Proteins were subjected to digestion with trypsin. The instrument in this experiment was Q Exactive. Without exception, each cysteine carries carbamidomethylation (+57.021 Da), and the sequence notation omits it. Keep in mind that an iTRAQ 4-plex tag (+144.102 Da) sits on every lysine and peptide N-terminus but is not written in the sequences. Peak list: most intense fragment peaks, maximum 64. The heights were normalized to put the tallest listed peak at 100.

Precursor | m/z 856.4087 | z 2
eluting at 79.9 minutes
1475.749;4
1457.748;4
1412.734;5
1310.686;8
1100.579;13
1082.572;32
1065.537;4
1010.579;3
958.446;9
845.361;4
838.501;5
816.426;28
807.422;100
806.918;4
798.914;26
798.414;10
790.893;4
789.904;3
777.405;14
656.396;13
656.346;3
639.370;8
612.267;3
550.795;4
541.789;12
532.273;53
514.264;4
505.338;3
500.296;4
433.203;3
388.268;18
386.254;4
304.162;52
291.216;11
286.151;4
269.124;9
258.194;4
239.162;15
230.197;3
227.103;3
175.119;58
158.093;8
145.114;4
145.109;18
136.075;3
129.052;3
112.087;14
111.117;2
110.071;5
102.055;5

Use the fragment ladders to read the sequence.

The precursor at m/z 856.4087 with charge 2+ has a neutral mass of 1710.803 Da.

y ladder (C-terminus first), start = water + proton (19.018):
y1 175.119: +156.101 = R
y2 304.162: +129.043 = E
y3 433.203: +129.041 = E
y4 532.273: +99.070 = V
MH+ exceeds the last y ion by 1179.54, corresponding to a gap (residues unknown)

b ladder, starting at 1.007 for a proton, read from the N-terminus:
b1 258.194: +257.187 = L/I with the terminal +144.10
b2 386.254: +128.060 = Q
b3 500.296: +114.042 = N
b4 656.396: +156.100 = R

b 656.396 plus y 532.273 differs from the neutral mass plus two protons by 524.15 = a gap (residues unknown)

So far the sequence reads LQNR[524.15]VEER, with masses in place of the unread parts. L = Leu or Ile.

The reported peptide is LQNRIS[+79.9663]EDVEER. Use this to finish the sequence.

524.15: IS[+79.9663]ED, 524.152 by calculation
Calculated mass 1710.806 Da; observed 1710.803 Da.

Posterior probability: 99%
Assigned peaks: {"102.055": "imm E", "112.087": "imm R-17", "145.109": "tag ion", "158.093": "y1-17", "175.119": "y1", "230.197": "a1", "258.194": "b1", "286.151": "y2-18", "304.162": "y2", "386.254": "b2", "433.203": "y3", "500.296": "b3", "514.264": "y4-18", "532.273": "y4", "541.789": "b8-98^2+", "639.370": "b4-17", "656.396": "b4", "807.422": "precursor-98^2+", "838.501": "b6-98", "845.361": "y7-98", "958.446": "y8-98", "1082.572": "b8-98", "1310.686": "b10-98"}